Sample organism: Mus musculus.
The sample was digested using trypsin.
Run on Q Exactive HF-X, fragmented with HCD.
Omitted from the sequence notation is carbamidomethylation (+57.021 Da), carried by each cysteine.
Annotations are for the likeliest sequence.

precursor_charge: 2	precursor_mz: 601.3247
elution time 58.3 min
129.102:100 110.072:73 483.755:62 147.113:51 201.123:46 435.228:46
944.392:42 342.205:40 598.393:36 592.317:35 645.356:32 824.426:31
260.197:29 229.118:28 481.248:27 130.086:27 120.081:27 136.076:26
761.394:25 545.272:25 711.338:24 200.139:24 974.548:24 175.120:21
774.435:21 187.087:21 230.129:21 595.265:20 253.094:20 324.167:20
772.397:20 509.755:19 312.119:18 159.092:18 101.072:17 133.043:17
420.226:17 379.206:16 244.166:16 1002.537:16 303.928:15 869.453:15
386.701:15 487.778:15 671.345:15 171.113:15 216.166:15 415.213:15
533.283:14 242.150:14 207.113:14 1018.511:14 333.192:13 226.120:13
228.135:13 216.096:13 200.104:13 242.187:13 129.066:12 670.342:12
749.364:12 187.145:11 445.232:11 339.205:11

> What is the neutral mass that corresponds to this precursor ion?
Using (m/z − 1.00728) × 2, the mass is 1200.635 Da.

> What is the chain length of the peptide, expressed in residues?
Its length is 11 residues.

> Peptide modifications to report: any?
No, none.

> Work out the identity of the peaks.
y(1)+ at 147.113, y(2)+ at 333.192, y(3)+ at 420.226, y(6)+ at 761.394, y(9)+ at 1002.537, b(2)+ at 200.104, b(9)+ at 869.453, y(1)-H2O+ at 129.102, y(1)-NH3+ at 130.086, a(1)+ at 101.072, precursor-H2O++ at 592.317, imm(W) at 159.092

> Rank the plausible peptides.
QAAGIQNVSWK
Match confidence: good, 90%

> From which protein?
Ubiquinone biosynthesis monooxygenase COQ6, mitochondrial (Coq6, Q8R1S0), residues 224 to 234.

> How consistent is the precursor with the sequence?
Computed m/z 601.3198, giving +8.1 ppm error.